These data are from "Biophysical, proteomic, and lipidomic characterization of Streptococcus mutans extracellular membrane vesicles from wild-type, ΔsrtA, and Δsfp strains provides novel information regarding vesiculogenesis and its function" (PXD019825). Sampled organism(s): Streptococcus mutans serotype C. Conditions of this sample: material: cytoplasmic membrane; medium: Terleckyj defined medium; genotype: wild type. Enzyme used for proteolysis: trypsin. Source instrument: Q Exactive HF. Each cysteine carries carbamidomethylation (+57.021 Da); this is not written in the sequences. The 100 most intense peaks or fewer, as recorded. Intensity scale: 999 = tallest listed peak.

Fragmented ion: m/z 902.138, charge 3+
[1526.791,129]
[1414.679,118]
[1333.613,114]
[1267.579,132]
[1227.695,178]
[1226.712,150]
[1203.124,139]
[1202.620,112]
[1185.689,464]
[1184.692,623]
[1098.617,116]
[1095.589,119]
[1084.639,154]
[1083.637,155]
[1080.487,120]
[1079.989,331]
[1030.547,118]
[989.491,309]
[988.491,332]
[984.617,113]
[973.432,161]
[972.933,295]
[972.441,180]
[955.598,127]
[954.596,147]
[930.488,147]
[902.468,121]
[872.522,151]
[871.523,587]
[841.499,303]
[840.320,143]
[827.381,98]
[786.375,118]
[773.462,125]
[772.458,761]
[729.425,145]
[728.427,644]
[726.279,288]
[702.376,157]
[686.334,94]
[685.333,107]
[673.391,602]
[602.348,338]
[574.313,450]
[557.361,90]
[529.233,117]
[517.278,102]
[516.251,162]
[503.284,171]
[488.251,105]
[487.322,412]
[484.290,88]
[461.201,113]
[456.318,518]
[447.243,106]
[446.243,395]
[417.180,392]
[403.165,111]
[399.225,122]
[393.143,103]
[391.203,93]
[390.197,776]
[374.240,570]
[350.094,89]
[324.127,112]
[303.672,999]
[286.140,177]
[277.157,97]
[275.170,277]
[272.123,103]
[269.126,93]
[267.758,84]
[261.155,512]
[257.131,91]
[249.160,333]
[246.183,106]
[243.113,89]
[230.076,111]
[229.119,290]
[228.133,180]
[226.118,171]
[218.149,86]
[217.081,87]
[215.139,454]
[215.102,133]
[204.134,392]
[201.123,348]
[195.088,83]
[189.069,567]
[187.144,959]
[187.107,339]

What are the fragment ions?
189.069: b2
261.155: y2
286.140: VAD internal
374.240: y3
399.225: VADI internal
417.180: b4
484.290: y9-NH3++
487.322: y4
488.251: a5
516.251: b5
602.348: y5
673.391: y6
772.458: y7
773.462: y7 M+1
871.523: y8
872.522: y8 M+1
930.488: y16++
984.617: y9
1030.547: y18++
1226.712: y11

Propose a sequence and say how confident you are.
GMIDVESLNNNYKQNLVVADILNK (prob. 0.99)

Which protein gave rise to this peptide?
Quaternary amine transport ATP-binding protein (IGS65_007385, A0AAX1K1G4), residues 298 to 321.